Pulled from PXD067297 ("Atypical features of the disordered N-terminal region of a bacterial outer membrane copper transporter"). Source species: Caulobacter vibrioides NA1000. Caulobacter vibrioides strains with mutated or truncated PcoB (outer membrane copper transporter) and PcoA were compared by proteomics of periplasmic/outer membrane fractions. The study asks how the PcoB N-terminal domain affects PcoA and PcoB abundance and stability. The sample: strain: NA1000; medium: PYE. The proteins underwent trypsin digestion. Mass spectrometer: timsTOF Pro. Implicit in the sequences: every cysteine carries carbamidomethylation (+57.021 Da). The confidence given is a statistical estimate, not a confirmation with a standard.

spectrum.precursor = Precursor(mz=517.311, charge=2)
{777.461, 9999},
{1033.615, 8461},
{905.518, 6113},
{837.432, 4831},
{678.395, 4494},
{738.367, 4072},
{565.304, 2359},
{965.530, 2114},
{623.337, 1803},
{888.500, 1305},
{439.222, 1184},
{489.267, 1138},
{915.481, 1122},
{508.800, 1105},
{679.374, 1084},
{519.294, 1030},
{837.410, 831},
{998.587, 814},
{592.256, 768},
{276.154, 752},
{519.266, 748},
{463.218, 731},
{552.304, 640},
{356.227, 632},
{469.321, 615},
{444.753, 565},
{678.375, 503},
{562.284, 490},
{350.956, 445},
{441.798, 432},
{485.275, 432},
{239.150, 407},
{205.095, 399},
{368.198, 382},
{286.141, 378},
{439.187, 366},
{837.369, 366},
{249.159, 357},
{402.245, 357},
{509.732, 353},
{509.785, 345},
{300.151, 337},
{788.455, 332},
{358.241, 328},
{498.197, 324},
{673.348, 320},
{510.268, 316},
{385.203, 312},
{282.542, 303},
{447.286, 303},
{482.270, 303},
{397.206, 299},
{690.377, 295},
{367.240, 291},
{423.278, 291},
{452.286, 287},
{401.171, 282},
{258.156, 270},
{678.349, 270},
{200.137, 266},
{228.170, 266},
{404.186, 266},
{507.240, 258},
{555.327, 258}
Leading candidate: KQVIYQVR
Estimated probability: 0.99
Modifications: none
Formula: C47H80N14O12
Calculated mass: 1032.6080 Da
Explained intensity: 51%
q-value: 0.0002
Species: Caulobacter vibrioides
Annotated peaks: [(239.15, "b2-H2O"), (356.23, "b3"), (402.25, "y3"), (444.75, "y7-NH3^2+"), (452.29, "b4-NH3"), (469.32, "b4"), (508.80, "p-NH3^2+"), (565.30, "y4"), (678.40, "y5"), (777.46, "y6"), (888.50, "y7-NH3"), (905.52, "y7"), (1033.62, "p")]